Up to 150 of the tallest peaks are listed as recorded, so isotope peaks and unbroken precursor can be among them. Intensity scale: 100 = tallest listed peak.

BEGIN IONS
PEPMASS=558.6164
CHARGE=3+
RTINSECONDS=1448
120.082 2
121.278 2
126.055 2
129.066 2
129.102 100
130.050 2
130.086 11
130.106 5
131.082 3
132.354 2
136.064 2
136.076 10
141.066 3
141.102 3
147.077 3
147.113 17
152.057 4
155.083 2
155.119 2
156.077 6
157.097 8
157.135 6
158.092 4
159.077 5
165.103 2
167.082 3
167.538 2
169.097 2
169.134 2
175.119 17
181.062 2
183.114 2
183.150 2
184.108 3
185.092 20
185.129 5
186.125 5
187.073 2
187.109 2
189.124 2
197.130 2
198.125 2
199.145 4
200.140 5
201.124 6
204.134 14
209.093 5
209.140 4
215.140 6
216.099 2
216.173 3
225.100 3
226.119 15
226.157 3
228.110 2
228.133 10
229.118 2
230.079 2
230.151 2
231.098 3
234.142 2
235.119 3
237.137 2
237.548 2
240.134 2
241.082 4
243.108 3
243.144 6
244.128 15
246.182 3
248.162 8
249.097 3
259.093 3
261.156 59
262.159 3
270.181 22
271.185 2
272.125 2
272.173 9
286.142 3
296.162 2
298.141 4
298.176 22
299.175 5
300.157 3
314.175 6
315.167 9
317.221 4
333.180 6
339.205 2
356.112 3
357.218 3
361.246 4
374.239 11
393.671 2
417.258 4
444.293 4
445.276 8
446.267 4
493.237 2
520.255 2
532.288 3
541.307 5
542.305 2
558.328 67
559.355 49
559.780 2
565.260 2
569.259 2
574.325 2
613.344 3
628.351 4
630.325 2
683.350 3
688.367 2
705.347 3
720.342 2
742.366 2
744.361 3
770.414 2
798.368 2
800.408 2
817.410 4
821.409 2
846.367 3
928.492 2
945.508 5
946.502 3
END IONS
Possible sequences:
1) GVEEDAKKENGAIEGK 99%
PTMs: none
Chemical formula: C69H116N20O28
Monoisotopic mass: 1672.8268 Da
Mass error: +0.3 ppm
Share of listed intensity explained: 26%
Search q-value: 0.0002
Measured neutral mass: 1672.827 Da
Residues whose order the peaks leave open: G1-V2, E4-K7, G11-A12
Peak assignments: y1 (147.113) | y2 (204.134) | y3 (333.180) | y4 (446.267) | y6 (574.325) | y7 (688.367) | y8 (817.410) | y9 (945.508) | b2 (157.097) | b3 (286.142) | y1-NH3 (130.086) | y2-H2O (186.125) | y2-NH3 (187.109) | y3-H2O (315.167) | y9-NH3 (928.492) | y15-NH3 2+ (800.408) | a2 (129.102) | internal NGA (243.108) | internal AIE-H2O (296.162) | internal IEG (300.157) | internal AIE (314.175) | a2 isotope (130.106)

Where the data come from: Experimental condition: material: conidial surface peptides (trypsin shaving); medium: potato dextrose agar. Protein cleavage by trypsin. The mass spectrometer was Q Exactive HF.